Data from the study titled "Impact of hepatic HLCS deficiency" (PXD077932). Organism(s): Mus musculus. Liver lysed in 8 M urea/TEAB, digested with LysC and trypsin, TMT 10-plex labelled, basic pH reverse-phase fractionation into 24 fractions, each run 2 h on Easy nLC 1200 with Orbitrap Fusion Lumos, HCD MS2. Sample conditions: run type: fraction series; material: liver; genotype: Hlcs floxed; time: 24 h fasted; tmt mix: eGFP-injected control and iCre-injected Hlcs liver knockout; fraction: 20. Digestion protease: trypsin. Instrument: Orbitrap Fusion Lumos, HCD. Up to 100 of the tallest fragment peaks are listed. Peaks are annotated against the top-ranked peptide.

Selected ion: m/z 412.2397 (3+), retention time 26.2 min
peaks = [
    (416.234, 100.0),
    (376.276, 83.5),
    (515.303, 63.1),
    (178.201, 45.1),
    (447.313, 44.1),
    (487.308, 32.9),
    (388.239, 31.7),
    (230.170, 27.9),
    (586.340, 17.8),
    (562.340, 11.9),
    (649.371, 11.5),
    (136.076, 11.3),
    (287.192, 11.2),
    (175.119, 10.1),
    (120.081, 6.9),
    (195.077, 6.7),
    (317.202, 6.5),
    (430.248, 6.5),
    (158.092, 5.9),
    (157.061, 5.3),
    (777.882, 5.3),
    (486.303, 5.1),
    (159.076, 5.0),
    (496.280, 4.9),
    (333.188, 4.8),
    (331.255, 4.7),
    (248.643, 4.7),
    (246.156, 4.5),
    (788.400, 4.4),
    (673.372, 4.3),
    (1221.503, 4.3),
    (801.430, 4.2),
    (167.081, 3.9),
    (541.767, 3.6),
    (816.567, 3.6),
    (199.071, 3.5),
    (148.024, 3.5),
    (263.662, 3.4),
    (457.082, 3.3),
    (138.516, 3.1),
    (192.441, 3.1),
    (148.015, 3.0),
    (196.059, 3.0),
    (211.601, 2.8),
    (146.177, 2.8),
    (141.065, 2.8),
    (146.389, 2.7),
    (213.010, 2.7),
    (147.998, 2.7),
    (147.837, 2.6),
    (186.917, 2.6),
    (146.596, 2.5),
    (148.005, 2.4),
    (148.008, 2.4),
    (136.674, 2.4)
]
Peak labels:
mz,ion
376.276,y1 +K(+229.16)
447.313,y2 +A
562.340,y3 +D
649.371,y4 +S
287.192,b1 +(+229.16)-G
416.234,b2 +E
515.303,b3 +V
586.340,b4 +A
673.372,b5 +S
788.400,b6 +D
388.239,a2
487.308,a3
141.065,int AS-H2O
159.076,int AS
230.170,cleaved tag
Suggested sequence: (+229.16)-GEVASDAK(+229.16)
How sure: 0.99
PTMs: a TMT 6/10/11-plex tag on the N-terminus and a TMT 6/10/11-plex tag on K8
Chemical formula: C47[13C]8H93N11[15N]2O18
Monoisotopic mass: 1233.6971 Da
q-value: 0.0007
From protein: Galectin-1 (Lgals1, P16045)
Position in protein: 22-29
Protein's organism: Mus musculus
Order not fixed by the main ion series: none